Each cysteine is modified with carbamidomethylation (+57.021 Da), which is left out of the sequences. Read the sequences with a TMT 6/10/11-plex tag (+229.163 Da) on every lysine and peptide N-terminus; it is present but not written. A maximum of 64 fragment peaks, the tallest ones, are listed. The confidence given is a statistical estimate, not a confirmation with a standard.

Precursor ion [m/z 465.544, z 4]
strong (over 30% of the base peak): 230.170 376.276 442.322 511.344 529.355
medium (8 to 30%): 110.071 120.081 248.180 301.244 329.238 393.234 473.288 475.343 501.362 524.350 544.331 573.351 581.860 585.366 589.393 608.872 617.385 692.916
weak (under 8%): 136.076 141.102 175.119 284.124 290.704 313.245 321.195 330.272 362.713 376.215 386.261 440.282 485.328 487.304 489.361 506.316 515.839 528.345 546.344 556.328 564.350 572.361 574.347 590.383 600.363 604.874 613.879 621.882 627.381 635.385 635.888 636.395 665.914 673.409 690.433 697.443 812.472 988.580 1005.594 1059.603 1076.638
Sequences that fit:
#1 VLSPADKTNVK [0.99]
PTMs: only the fixed ones
Formula: C75[13C]12H150N17[15N]3O23
Matched intensity: 76%
Cleavages seen: 10 of 10
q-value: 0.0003
Protein: Hemoglobin subunit alpha (HBA1, P69905)
Precursor neutral mass: 1858.147 Da
Stretches of unproven order: none
Matched peaks: 230.170 is intact tag | 284.124 is int PAD | 301.244 is a1 | 329.238 is b1 | 376.276 is y1 | 442.322 is b2 | 473.288 is y9+++ | 475.343 is y2 | 501.362 is a3 | 511.344 is b3-H2O | 515.839 is y5-NH3++ | 524.350 is y5++ | 529.355 is b3 | 544.331 is int ADK | 572.361 is y3-NH3 | 573.351 is y6-NH3++ | 581.860 is y6++ | 585.366 is b7++ | 589.393 is y3 | 608.872 is y7-NH3++ | 617.385 is y7++ | 627.381 is b8-NH3++ | 635.888 is b8++ | 636.395 is b8++ isotope | 665.914 is y8++ | 673.409 is y4-NH3 | 690.433 is y4 | 692.916 is b9++ | 697.443 is b5 | 812.472 is b6

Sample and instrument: In terms of species, the sample is from Homo sapiens. Sample details: material: vitreous humor. The peptides come from proteins digested with trypsin. Tandem mass spectra were obtained on Orbitrap Exploris 480 by means of HCD fragmentation.